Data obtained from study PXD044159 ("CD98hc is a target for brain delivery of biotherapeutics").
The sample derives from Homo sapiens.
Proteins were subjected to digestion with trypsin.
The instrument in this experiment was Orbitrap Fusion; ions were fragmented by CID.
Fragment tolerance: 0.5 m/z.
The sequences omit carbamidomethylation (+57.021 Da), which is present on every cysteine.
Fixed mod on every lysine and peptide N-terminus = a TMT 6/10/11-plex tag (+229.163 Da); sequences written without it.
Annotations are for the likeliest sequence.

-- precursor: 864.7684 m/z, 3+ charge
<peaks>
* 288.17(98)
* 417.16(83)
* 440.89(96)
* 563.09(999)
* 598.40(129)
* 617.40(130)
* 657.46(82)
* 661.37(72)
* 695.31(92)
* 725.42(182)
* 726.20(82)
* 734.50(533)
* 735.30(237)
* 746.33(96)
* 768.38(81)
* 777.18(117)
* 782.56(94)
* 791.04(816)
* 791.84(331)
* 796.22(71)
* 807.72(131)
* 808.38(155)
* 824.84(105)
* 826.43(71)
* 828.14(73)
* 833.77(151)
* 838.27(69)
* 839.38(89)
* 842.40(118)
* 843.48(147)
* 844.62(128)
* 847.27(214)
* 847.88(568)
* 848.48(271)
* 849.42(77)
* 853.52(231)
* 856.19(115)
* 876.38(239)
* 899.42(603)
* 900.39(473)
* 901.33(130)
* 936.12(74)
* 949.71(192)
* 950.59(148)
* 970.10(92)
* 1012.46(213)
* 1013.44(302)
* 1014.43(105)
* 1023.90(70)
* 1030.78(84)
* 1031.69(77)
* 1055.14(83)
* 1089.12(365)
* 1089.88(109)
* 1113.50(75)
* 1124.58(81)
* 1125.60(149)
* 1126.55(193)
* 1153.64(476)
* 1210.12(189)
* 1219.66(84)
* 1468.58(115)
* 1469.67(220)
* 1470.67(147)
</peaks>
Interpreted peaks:
y2	288.17
y3	417.16
b5++	440.89
b7++	563.09
b8++	598.40
b10-H2O++	661.37
y5	695.31
b11-H2O++	725.42
b11++	734.50
b12++	791.04
b13-H2O++	838.27
y6	842.40
b13++	847.88
b14++	876.38
y7	899.42
b15++	949.71
y8	1012.46
b7	1124.58
y9	1125.60
y13	1468.58
Rank 1: RVHEEEDAGSQLIGFYDEIR
Assignment confidence: 0.99
Theoretical neutral mass: 2591.2819 Da; Intensity explained: 45%; Bond coverage: 10 of 19; Protein: Inter-alpha-trypsin inhibitor heavy chain H5 (ITIH5, Q86UX2); Taxon: Homo sapiens; Neutral mass: 2591.283 Da